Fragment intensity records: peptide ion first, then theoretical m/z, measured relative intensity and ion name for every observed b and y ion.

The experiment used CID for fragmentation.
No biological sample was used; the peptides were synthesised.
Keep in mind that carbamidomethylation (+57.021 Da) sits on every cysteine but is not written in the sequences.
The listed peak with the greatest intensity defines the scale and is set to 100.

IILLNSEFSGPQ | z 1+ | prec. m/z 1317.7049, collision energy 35
```
388.183,2 <y4>
453.344,1 <b4>
535.251,15 <y5>
567.386,3 <b5>
654.419,3 <b6>
664.294,8 <y6>
751.326,16 <y7>
783.461,19 <b7>
865.369,21 <y8>
930.529,38 <b8>
978.453,29 <y9>
1017.562,40 <b9>
1074.583,100 <b10>
1091.537,44 <y10>
1171.636,16 <b11>
```

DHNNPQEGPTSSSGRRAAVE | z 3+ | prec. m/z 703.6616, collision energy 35
```
253.093,12 <b2>
367.136,5 <b3>
481.179,8 <b4>
510.265,1 <y10 2+>
609.315,2 <y12 2+>
632.763,1 <b12 2+>
637.826,32 <y13 2+>
766.377,4 <y15 2+>
814.903,100 <y16 2+>
835.333,4 <b7>
871.924,56 <y17 2+>
928.946,91 <y18 2+>
```

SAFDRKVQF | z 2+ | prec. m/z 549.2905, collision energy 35
```
159.076,5 <b2>
166.086,7 <y1>
261.158,7 <y4 2+>
294.145,20 <y2>
306.145,4 <b3>
339.208,21 <y5 2+>
393.213,6 <y3>
396.722,12 <y6 2+>
402.722,67 <b7 2+>
421.172,18 <b4>
466.751,51 <b8 2+>
470.256,100 <y7 2+>
505.775,16 <y8 2+>
521.308,36 <y4>
577.273,12 <b5>
677.409,48 <y5>
705.368,35 <b6>
792.436,17 <y6>
804.436,75 <b7>
932.495,8 <b8>
939.505,15 <y7>
```

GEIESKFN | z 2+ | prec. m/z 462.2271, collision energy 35
```
133.061,3 <y1>
187.071,34 <b2>
248.132,1 <y4 2+>
280.129,11 <y2>
300.155,22 <b3>
312.653,2 <y5 2+>
322.666,1 <b6 2+>
369.195,100 <y6 2+>
396.200,7 <b7 2+>
408.224,12 <y3>
429.198,22 <b4>
433.716,6 <y7 2+>
495.256,26 <y4>
516.230,7 <b5>
624.299,62 <y5>
644.325,16 <b6>
737.383,48 <y6>
791.393,25 <b7>
```

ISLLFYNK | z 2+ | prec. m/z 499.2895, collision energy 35
```
201.123,31 <b2>
261.156,5 <y2>
314.207,20 <b3>
399.231,29 <y6 2+>
424.219,29 <y3>
427.292,25 <b4>
442.747,8 <y7 2+>
571.287,87 <y4>
574.360,13 <b5>
684.372,71 <y5>
737.423,4 <b6>
797.456,100 <y6>
851.466,3 <b7>
884.488,39 <y7>
```

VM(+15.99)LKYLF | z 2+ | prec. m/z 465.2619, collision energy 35
```
166.086,95 <y1>
247.111,34 <b2>
279.170,14 <y2>
360.195,12 <b3>
382.722,31 <b6 2+>
415.728,17 <y6 2+>
442.234,29 <y3>
488.290,5 <b4>
570.329,19 <y4>
651.353,17 <b5>
683.413,98 <y5>
764.438,100 <b6>
830.448,12 <y6>
```

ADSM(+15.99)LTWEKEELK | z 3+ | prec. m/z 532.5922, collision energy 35
```
187.071,6 <b2>
260.197,10 <y2>
323.692,1 <y5 2+>
388.213,2 <y6 2+>
389.239,1 <y3>
421.139,1 <b4>
481.253,10 <y7 2+>
518.282,6 <y4>
531.777,1 <y8 2+>
588.319,24 <y9 2+>
604.269,2 <b10 2+>
635.271,1 <b6>
646.377,2 <y5>
661.837,10 <y10 2+>
668.790,5 <b11 2+>
705.353,100 <y11 2+>
725.332,1 <b12 2+>
762.866,19 <y12 2+>
775.420,2 <y6>
```

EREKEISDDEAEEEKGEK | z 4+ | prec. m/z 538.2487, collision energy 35
```
197.443,2 <y5 3+>
231.140,5 <y4 2+>
240.457,4 <y6 3+>
286.151,12 <b2>
295.661,7 <y5 2+>
333.177,12 <y3>
336.669,7 <b5 2+>
360.182,7 <y6 2+>
393.211,10 <b6 2+>
415.194,5 <b3>
424.703,3 <y7 2+>
436.727,3 <b7 2+>
455.860,2 <y12 3+>
460.222,23 <y8 2+>
461.272,11 <y4>
493.555,2 <y13 3+>
494.241,12 <b8 2+>
520.893,1 <b13 3+>
524.743,16 <y9 2+>
543.289,15 <b4>
551.754,10 <b9 2+>
563.908,1 <b14 3+>
579.267,3 <y15 3+>
582.257,24 <y10 2+>
590.314,10 <y5>
616.276,22 <b10 2+>
622.281,2 <y16 3+>
625.613,5 <b16 3+>
639.770,19 <y11 2+>
651.794,15 <b11 2+>
668.627,46 <b17 3+>
672.331,10 <b5>
674.315,29 <y17 3+>
683.286,100 <y12 2+>
716.315,11 <b12 2+>
719.357,17 <y6>
739.828,28 <y13 2+>
780.837,14 <b13 2+>
785.415,3 <b6>
804.350,6 <y14 2+>
845.358,6 <b14 2+>
848.400,9 <y7>
909.405,1 <b15 2+>
919.437,4 <y8>
```